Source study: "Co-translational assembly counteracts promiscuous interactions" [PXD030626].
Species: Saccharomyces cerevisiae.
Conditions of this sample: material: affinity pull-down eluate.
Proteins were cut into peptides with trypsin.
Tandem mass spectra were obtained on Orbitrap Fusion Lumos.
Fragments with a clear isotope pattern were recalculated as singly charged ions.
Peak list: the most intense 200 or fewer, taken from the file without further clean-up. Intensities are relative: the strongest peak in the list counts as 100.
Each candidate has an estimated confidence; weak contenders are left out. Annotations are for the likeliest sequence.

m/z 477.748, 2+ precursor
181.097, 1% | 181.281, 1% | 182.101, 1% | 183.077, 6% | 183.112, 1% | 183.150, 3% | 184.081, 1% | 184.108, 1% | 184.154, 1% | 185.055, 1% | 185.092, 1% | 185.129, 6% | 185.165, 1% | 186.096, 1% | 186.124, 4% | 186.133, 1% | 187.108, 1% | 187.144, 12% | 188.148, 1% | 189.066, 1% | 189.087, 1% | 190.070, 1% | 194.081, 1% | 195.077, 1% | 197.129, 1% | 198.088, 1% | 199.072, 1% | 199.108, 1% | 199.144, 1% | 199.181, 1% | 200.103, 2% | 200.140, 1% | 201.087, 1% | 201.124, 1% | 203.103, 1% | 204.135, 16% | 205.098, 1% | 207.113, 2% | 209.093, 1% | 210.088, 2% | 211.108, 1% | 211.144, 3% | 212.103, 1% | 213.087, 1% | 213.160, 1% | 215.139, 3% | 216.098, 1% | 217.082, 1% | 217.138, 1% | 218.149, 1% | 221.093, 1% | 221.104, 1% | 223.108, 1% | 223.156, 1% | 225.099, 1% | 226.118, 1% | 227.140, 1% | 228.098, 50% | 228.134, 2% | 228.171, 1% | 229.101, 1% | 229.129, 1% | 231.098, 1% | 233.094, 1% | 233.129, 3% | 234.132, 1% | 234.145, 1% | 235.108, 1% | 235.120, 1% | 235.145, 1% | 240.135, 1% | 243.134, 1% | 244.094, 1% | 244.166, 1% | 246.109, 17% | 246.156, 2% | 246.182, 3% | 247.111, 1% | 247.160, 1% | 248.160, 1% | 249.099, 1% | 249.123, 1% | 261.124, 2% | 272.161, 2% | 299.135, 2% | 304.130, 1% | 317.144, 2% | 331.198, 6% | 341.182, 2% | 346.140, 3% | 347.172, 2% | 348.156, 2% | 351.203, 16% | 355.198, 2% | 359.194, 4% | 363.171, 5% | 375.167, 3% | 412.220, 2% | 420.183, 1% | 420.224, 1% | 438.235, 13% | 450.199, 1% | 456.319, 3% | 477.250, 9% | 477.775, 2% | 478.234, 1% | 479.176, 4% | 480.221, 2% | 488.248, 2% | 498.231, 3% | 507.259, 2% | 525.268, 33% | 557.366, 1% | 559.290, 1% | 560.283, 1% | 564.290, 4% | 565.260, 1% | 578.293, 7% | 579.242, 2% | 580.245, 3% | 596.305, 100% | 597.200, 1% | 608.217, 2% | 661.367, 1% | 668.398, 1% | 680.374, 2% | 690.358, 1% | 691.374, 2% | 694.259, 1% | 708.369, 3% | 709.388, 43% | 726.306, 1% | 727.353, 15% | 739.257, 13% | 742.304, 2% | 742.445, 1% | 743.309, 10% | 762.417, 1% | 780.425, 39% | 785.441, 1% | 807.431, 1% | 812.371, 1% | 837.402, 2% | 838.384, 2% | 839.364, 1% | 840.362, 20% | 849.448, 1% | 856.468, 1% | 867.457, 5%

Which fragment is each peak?
ion	m/z
int(AI)	185.13
y2-18	186.12
y2-17	187.11
y2	204.14
int(FG)	205.10
int(SF-28)	207.11
b3-18	228.10
b3-18+i	229.10
int(SF)	235.11
b3	246.11
b3+i	247.11
int(SAI)	272.16
a4	331.20
b4-18	341.18
y3	351.20
y7^2	355.20
b4	359.19
b5-18	412.22
y4-18	420.22
y4	438.24
y5-18	507.26
y5	525.27
y6-18	578.29
y6	596.31
y7-18	691.37
y7	709.39
y8-18	762.42
y8	780.43
y9-18	849.45
y9	867.46

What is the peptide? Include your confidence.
{"SSAIASSFGK": "99%"}